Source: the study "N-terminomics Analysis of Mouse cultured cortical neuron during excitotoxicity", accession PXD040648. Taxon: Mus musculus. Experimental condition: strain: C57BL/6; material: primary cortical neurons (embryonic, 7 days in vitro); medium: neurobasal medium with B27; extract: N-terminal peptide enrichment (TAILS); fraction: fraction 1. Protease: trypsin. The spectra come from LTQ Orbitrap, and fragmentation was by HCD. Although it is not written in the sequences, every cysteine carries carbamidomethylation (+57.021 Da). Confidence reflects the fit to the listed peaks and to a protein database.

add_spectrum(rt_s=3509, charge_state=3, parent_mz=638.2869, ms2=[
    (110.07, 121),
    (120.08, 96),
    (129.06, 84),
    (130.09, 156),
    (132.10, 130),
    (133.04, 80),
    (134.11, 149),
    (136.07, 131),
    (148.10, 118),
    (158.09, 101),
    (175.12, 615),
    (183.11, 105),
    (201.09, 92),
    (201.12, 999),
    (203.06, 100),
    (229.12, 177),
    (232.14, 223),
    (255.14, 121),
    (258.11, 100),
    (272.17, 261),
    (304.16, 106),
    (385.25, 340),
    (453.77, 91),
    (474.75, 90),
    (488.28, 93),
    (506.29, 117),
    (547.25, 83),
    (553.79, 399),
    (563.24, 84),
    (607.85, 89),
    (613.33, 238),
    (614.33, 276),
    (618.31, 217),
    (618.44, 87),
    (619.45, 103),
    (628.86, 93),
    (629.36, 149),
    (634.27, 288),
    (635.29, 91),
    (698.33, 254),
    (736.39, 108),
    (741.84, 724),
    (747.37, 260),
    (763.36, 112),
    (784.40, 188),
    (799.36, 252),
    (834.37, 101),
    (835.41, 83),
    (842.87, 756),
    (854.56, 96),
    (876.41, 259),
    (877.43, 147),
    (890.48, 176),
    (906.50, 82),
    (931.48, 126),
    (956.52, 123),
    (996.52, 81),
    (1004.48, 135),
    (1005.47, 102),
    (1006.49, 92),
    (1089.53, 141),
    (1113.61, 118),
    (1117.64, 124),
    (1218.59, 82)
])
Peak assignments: y1 (175.12) | y2 (232.14) | y9++ (474.75) | y11++ (553.79) | y12++ (618.31) | y13++ (698.33) | y14++ (741.84) | y15++ (799.36) | y16++ (842.87) | b2 (229.12) | y1-NH3 (158.09) | y8-NH3 (784.40) | y9-NH3 (931.48) | y11-NH3 (1089.53) | y12-NH3 (1218.59) | a2 (201.12) | immonium F (120.08) | immonium C(cam) (133.04)
Match: DLSDSCEGTFGGGRLEGR (0.99)
Precursor mass error: +0.4 ppm
Intensity explained: 47%
Bond coverage: 9 of 17
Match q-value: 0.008
Protein match: Serine/threonine-protein kinase WNK2 (Wnk2, Q3UH66)
Residues: 1096-1113
Taxon: Mus musculus
Precursor neutral mass: 1911.839 Da
Residues whose order the peaks leave open: D1-L2, G8-T9, F10-E16